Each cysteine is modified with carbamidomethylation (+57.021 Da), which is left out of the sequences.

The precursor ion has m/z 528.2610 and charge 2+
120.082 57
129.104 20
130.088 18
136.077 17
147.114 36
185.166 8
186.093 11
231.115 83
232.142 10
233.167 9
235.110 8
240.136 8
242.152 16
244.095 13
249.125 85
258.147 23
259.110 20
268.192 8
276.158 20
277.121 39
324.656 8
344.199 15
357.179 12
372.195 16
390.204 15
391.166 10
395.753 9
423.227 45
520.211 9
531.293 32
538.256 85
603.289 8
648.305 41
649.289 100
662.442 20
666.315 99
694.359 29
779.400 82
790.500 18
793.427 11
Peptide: EFIQDFQ[+0.9840]K
Reliability: confident
PTMs: deamidation on Q7; Molecular formula: C49H70N10O16; Calculated mass: 1054.4971 Da; Backbone bonds with an ion: 6 of 7; Protein match: GTPase-activating protein and VPS9 domain-containing protein 1 (GAPVD1, Q14C86); Location: 1267-1274; Neutral mass: 1054.507 Da; Order not shown by the fragments: E1-F2
Fragment ions: y5-NH3 = 649.289; y5 = 666.315; a2 = 249.125; y4 = 538.256; y6 = 779.400; immonium F = 120.082; y3 = 423.227; y5-H2O = 648.305; b2 = 277.121; y1 = 147.114; y2-H2O = 258.147; y2 = 276.158; b2-H2O = 259.110; y1-H2O = 129.104; y1-NH3 = 130.088; IQ internal = 242.152; b3-H2O = 372.195; b3 = 390.204; QD internal = 244.095; IQD internal = 357.179; QDF internal = 391.166; QDFQ[+0.9840] internal = 520.211; y5-H2O++ = 324.656

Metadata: Taxonomy: Homo sapiens. Enzyme used for proteolysis: trypsin. Tandem mass spectra were obtained by HCD.